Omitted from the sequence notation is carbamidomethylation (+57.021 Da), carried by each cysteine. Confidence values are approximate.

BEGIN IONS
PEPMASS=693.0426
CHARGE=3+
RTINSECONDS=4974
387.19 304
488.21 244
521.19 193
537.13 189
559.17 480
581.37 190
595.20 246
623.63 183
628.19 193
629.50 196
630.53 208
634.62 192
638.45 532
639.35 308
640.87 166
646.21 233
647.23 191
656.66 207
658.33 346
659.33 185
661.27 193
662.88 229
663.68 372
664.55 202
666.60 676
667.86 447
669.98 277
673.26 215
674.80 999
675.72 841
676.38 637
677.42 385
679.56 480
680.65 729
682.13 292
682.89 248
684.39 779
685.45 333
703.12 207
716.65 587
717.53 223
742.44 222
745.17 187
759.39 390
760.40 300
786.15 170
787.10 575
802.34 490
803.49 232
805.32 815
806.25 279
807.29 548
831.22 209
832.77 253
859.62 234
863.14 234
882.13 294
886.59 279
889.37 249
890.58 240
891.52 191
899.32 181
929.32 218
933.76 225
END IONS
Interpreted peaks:
387.19 y3 +VLR
488.21 y4 +T
559.17 y5 +A
745.17 y7 +VS
802.34 y8 +G
889.37 y9 +S
786.15 b7
521.19 b10++ +AAL
638.45 b12++ +FS
666.60 b13++ +G
716.65 b14++ +V
646.21 y6 or y13++
803.49 y8 isotope
Likeliest peptide: IMQQEGVAALFSGVSATVLR, probability 0.90
Modified residues: none | Elemental formula: C91H153N25O28S | Theoretical neutral mass: 2076.1038 Da | Mass error: +1.1 ppm | Share of listed intensity explained: 21% | Backbone bonds with an ion: 9 of 19 | Precursor neutral mass: 2076.106 Da | Order taken from the database: I1-V7, A8-L10, V18-R20

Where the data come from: The proteins underwent trypsin digestion. Fragmentation method: CID. Fragment masses are of low resolution, good to about 0.5 m/z.